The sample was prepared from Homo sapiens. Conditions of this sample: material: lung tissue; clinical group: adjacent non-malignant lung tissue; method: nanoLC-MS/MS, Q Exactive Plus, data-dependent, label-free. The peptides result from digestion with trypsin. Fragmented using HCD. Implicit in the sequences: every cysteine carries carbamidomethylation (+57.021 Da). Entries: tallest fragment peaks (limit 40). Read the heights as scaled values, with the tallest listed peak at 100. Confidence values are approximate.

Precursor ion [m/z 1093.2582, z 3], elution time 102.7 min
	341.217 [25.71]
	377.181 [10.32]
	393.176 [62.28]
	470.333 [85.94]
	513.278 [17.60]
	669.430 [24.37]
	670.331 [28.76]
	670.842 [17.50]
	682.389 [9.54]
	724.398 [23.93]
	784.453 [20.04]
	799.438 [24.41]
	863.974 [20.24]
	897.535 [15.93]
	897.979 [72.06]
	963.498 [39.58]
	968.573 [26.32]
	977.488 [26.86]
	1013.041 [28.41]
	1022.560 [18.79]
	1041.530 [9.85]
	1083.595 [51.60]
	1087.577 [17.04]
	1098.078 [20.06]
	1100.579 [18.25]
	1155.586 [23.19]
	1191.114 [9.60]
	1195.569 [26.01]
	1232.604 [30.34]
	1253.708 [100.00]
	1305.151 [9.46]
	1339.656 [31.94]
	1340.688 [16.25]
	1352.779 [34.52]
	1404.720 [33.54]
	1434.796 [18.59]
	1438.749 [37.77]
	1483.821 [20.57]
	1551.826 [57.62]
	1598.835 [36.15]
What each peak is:
470.33 → y4
669.43 → y6 +AQ
784.45 → y7 +D
897.54 → y8 +L
968.57 → y9 +A
1083.60 → y10 +D
1253.71 → y12 +GL
1352.78 → y13 +V
1483.82 → y14 +M
1598.84 → y15 +D
863.97 → y16++ +K
341.22 → b3 +VLQ
799.44 → b8
1339.66 → b12
670.33 → b12++
1438.75 → b13 +V
1551.83 → b14 +L
897.98 → b16++ +KD
963.50 → b17++ +M
1013.04 → b18++ +V
1041.53 → b19++ +G
1098.08 → b20++ +L
1155.59 → b21++ +D
1191.11 → b22++ +A
1305.15 → b24++ +LD
1340.69 → b25++ +A
1404.72 → b26++ +Q
1087.58 → precursor-NH3+++
Sequence: VLQAGSSRPWQEVLKDMVGLDALDAQPLLK
Conf.: near certain
Modifications: none
Theoretical neutral mass: 3276.7540 Da
Intensity explained: 77%
Protein's organism: Homo sapiens